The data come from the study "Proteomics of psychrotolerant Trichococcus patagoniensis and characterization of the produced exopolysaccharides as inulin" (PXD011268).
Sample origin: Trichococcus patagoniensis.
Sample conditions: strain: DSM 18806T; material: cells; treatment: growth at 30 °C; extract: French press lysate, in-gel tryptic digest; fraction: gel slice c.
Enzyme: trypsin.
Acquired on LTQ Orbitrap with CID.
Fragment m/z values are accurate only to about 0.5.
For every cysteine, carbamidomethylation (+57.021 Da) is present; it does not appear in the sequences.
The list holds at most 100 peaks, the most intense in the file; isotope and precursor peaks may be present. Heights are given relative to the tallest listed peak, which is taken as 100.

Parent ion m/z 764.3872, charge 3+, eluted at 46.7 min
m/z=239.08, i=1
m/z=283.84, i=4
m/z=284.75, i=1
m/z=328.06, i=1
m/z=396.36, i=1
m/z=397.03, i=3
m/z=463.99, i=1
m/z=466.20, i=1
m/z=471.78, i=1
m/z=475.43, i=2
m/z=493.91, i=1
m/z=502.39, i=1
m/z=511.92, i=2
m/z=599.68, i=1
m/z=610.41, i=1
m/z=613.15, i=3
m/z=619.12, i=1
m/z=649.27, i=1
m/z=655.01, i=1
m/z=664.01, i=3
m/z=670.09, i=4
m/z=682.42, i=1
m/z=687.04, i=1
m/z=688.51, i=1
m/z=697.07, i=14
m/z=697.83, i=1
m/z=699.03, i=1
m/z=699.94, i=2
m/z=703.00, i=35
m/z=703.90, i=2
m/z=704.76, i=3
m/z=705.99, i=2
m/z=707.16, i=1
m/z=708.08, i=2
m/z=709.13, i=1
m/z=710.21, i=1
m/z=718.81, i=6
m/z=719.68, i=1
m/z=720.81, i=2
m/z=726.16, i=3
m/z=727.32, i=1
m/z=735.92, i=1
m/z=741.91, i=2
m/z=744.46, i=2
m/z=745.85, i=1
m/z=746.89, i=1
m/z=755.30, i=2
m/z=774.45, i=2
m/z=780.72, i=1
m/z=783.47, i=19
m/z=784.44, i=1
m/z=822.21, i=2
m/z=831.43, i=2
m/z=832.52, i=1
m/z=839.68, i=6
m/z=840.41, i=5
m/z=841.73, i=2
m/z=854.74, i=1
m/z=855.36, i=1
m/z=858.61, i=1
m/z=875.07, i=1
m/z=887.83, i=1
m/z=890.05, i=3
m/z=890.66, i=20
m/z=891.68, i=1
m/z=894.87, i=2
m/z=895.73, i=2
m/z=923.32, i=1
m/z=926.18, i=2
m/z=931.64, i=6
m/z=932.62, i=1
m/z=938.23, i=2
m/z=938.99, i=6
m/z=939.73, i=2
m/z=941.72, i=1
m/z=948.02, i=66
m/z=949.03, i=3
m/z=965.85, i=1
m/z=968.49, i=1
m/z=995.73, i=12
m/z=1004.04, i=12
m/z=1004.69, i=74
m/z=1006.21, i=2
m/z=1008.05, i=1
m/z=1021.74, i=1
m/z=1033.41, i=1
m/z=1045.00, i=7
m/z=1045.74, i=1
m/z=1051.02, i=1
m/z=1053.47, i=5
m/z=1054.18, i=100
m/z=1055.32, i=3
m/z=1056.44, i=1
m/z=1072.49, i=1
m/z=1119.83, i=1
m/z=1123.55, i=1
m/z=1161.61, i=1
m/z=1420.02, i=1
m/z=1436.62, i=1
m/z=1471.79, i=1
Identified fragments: 718.81 y12++, 783.47 y13++ +E, 839.68 y14++ +L, 890.66 y15++ +T, 948.02 y16++ +D, 1004.69 y17++ +I, 670.09 y17+++, 1054.18 y18++ +V, 703.00 y18+++, 283.84 b3 +AIV, 397.03 b4 +I, 613.15 b6 +DT, 726.16 b7 +L, 697.07 y18-H2O+++, 708.08 b7-H2O, 1006.21 b18-H2O++, 995.73 y17-NH3++ or y17-H2O++, 709.13 b7-H2O iso1, 727.32 b7 iso1
Top candidate: AIVIDTLEQEETEIDKMASR (confidence 99%)
Molecular formula: C96H163N25O37S; Cleavages seen: 7 of 19; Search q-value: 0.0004; Observed mass: 2290.140 Da; Stretches of unproven order: A1-I2, Q9-R20